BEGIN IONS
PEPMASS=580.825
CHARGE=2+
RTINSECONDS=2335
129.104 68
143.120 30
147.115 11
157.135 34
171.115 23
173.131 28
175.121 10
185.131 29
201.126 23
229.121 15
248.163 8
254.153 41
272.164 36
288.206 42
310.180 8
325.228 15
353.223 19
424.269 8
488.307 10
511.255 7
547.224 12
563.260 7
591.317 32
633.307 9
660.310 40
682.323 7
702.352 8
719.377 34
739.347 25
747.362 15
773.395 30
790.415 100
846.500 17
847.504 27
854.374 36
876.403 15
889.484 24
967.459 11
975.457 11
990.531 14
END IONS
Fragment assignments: 175.121 is y1+ +R | 288.206 is y2+ +L | 591.317 is y5+ +STD | 719.377 is y6+ +Q | 790.415 is y7+ +A | 889.484 is y8+ +V | 990.531 is y9+ +T | 171.115 is b2+ +GL | 272.164 is b3+ +T | 702.352 is y6-NH3+ | 773.395 is y7-NH3+ | 254.153 is b3-H2O+ | 353.223 is b4-H2O+ | 143.120 is a2+ | 173.131 is int TV-CO | 201.126 is int TV | 229.121 is int DL
Putative peptide: GLTVAQSTDLR (confident)
Molecular formula: C48H85N15O18
Monoisotopic mass: 1159.6197 Da
Explained intensity: 54%
Bonds covered: 7 of 10
Observed mass: 1159.635 Da
Stretches of unproven order: G1-L2, S7-D9
Likely also present: MDKGDIIIDGGNSNYK (3+, m/z 580.62): 147.115 is y1+ | 310.180 is y2+ | 511.255 is y4+ | 547.224 is b5+ | 660.310 is b6+ | 682.323 is y6+ | 739.347 is y7+ | 854.374 is y8+ | 967.459 is y9+

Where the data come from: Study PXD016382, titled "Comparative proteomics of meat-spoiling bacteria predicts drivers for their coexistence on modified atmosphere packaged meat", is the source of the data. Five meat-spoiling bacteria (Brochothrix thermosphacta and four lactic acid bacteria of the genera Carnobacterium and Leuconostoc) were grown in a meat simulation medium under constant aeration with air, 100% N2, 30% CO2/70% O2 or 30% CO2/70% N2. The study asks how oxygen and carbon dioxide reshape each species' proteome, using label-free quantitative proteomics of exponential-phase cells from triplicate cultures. The sample: material: bacterial cells; medium: meat simulation medium; time: exponential growth phase. Proteins were digested with trypsin. Acquired on Q Exactive HF-X with HCD.